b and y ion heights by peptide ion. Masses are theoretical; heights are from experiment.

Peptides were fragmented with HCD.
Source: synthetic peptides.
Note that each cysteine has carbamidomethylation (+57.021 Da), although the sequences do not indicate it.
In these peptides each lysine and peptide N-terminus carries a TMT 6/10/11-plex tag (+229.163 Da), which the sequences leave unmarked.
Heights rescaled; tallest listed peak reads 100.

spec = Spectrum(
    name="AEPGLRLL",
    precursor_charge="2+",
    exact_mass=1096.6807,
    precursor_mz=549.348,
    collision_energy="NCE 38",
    mz=[132.102,245.186,301.207,401.287,427.258,430.250,483.800,514.371,527.303,571.393,584.324,668.445,697.408,797.488],
    intensity=[6.0,14.0,29.0,3.0,80.0,100.0,10.0,2.0,3.0,2.0,50.0,86.0,20.0,10.0],
    ion=["y(1)","y(2)","b(1)","y(3)","b(6)^2+","b(2)","b(7)^2+","y(4)","b(3)","y(5)","b(4)","y(6)","b(5)","y(7)"]
)

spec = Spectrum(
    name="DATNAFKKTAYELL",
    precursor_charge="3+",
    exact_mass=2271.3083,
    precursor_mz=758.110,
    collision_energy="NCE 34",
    mz=[132.102,245.186,345.197,416.234,517.282,603.848,631.325,702.362,712.450,782.477,821.503,833.001,849.430,868.519,878.524,950.051,964.567,1014.572,1066.635],
    intensity=[6.7,13.3,100.0,17.8,13.3,17.8,24.4,20.0,6.7,8.9,8.9,6.7,6.7,11.1,6.7,6.7,11.1,13.3,11.1],
    ion=["y(1)","y(2)","b(1)","b(2)","b(3)","b(7)^2+","b(4)","b(5)","y(8)^2+","b(8)^2+","y(10)^2+","b(9)^2+","b(6)","b(10)^2+","y(11)^2+","b(11)^2+","y(13)^2+","b(12)^2+","y(7)"]
)

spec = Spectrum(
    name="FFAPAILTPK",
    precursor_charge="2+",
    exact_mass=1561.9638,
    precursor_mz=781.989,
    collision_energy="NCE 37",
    mz=[376.276,377.239,473.328,524.307,574.376,595.344,687.460,692.397,763.434,800.544,871.581,876.518,968.634,989.602,1039.671,1090.650,1186.740],
    intensity=[14.0,41.0,100.0,51.0,22.0,51.0,12.0,2.0,15.0,4.0,2.0,13.0,16.0,9.0,4.0,7.0,3.0],
    ion=["y(1)","b(1)","y(2)","b(2)","y(3)","b(3)","y(4)","b(4)","b(5)","y(5)","y(6)","b(6)","y(7)","b(7)","y(8)","b(8)","y(9)"]
)

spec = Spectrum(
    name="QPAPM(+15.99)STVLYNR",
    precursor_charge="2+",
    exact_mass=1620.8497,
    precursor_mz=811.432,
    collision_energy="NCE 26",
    mz=[175.119,289.162,358.229,452.225,455.282,526.319,548.776,565.309,632.821,664.378,852.457,958.487,1057.555,1096.546,1167.583,1170.639,1264.635,1333.702],
    intensity=[6.0,1.0,100.0,2.0,2.0,14.0,7.0,2.0,10.0,1.0,2.0,1.0,3.0,9.0,1.0,3.0,55.0,2.0],
    ion=["y(1)","y(2)","b(1)","y(3)","b(2)","b(3)","y(9)^2+","y(4)","y(11)^2+","y(5)","y(7)","b(7)","b(8)","y(9)","y(10)","b(9)","y(11)","b(10)"]
)

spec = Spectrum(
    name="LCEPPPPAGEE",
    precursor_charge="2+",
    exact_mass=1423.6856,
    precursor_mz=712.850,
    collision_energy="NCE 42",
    mz=[148.060,343.254,502.214,503.285,599.267,632.328,696.320,729.380,826.433],
    intensity=[8.0,16.0,5.0,31.0,9.0,100.0,2.0,28.0,2.0],
    ion=["y(1)","b(1)","y(5)","b(2)","y(6)","b(3)","y(7)","b(4)","b(5)"]
)